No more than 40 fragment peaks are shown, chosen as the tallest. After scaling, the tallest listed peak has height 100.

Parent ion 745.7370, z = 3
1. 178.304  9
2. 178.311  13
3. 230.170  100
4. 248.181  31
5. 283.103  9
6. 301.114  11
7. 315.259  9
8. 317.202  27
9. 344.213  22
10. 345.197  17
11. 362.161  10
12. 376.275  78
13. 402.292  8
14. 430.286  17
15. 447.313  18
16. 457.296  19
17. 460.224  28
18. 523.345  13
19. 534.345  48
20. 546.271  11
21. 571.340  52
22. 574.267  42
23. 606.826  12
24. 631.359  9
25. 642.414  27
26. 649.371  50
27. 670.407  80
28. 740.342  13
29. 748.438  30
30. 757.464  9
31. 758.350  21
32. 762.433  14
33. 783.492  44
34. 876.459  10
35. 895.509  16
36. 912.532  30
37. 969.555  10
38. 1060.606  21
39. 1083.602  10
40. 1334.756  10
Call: [TMT6plex]-NINVLEGNEQFVDSAK[TMT6plex]
Est. probability: 99%
Modified residues: a TMT 6/10/11-plex tag on the N-terminus and a TMT 6/10/11-plex tag on K16
Chemical formula: C92[13C]8H161N23[15N]2O32
Precursor mass error: -2.5 ppm
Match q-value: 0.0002
Neutral mass: 2234.189 Da
Termini: one end was not made by the enzyme
Explained peaks:
ion	m/z
y1 +K[TMT6plex]	376.28
y2 +A	447.31
y3 +S	534.35
y4 +D	649.37
y5 +V	748.44
y6 +F	895.51
b1 +[TMT6plex]-N	344.21
b2 +I	457.30
b3 +N	571.34
b4 +V	670.41
b5 +L	783.49
b6 +E	912.53
b7 +G	969.56
b8 +N	1083.60
y2-NH3	430.29
y4-H2O	631.36
a4	642.41
internal EGN-H2O	283.10
internal EGN	301.11
cleaved tag	230.17

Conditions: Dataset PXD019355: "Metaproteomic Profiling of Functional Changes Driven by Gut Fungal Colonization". Organism: Mus musculus. Conditions of this sample: material: jejunal tissue. Protease used: trypsin. Which instrument and fragmentation? Orbitrap Fusion Lumos and HCD.